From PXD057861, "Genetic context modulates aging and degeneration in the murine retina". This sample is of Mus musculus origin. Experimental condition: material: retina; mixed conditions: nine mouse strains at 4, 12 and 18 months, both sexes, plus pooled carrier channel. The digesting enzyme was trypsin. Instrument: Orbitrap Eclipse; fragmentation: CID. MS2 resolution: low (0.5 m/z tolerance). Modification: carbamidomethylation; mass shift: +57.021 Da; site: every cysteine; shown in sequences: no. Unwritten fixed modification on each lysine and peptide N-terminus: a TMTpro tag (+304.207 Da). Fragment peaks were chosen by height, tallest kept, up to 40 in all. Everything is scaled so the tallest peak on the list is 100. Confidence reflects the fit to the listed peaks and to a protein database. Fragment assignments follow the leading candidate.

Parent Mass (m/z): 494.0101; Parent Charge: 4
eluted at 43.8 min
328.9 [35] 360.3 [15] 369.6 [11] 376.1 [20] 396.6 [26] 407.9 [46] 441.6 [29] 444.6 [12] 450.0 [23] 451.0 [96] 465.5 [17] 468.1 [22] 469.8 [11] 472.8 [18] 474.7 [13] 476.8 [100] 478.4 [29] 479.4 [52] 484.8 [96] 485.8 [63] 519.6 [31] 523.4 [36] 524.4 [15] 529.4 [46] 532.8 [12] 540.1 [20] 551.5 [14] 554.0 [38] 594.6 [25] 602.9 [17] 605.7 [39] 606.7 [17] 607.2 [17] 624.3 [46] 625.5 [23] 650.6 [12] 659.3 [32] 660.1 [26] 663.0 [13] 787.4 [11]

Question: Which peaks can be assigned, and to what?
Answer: 376.1 y3 +SNR, 523.4 y4 +F, 624.3 y5 +T, 602.9 y10++, 659.3 y11++ +I, 328.9 b3++ +TLH, 450.0 b5++ +IE, 554.0 b7++ +AH, 407.9 b8+++ +N, 451.0 b9+++ +E, 524.4 y4 isotope

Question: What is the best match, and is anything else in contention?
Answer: {"TLHIEAHNETFSNR": "99%"}

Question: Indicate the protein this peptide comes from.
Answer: SEC14-like protein 1 (Sec14l1, A8Y5H7), residues 92 to 105.

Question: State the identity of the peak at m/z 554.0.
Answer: Peak at m/z 554.0, assigned b7++: the first 7 residues (TLHIEAH), charge 2+.

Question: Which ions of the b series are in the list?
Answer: b3, b5, b7, b8 and b9.

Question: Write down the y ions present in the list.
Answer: y3, y4, y5, y10 and y11.